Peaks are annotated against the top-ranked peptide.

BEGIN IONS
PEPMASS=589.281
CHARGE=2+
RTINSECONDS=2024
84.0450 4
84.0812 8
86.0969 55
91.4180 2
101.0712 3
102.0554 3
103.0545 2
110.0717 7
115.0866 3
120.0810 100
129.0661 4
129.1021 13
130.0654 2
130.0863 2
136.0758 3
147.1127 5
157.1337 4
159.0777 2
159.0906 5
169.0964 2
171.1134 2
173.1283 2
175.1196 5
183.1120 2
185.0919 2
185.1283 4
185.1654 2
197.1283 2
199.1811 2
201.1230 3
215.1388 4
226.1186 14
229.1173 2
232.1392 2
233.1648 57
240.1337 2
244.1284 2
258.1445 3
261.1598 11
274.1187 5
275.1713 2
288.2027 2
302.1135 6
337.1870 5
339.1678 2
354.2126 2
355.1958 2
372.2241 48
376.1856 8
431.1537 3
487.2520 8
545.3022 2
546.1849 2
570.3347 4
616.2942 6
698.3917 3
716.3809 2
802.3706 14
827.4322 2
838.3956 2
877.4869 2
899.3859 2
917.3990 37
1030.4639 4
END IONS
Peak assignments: 84.0450: immonium E-H2O; 84.0812: immonium K-NH3; 86.0969: immonium L/I; 101.0712: immonium Q; 102.0554: immonium E; 120.0810: immonium F; 129.1021: y1-H2O+; 130.0863: y1-NH3+; 147.1127: y1+; 159.0906: immonium W; 201.1230: LD-CO internal; 226.1186: PQ internal; 229.1173: LD internal; 233.1648: a2+; 244.1284: y4++; 258.1445: y2-NH3+; 261.1598: b2+; 274.1187: DW-CO internal; 275.1713: y2+; 302.1135: DW internal; 354.2126: y3-H2O+; 355.1958: y3-NH3+; 372.2241: y3+; 376.1856: b3+; 431.1537: DWE internal; 487.2520: y4+; 546.1849: DWED internal; 616.2942: y5+; 802.3706: y6+; 899.3859: y7-H2O+; 917.3990: y7+
Matches:
1. FLDWEDPQK (0.99)
Chemical formula: C55H76N12O17
Calculated mass: 1176.5451 Da
Matched intensity: 83%
Bond coverage: 7 of 8
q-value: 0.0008
Species: Pseudoramibacter alactolyticus
Neutral mass: 1176.547 Da
Residues whose order the peaks leave open: F1-L2

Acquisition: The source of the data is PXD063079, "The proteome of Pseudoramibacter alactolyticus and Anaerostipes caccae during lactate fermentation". The study's record names Anaerostipes caccae and Pseudoramibacter alactolyticus. Experimental condition: material: cells; time: mid-exponential phase. The sample was digested using trypsin. Instrument: Q Exactive; fragmentation: HCD.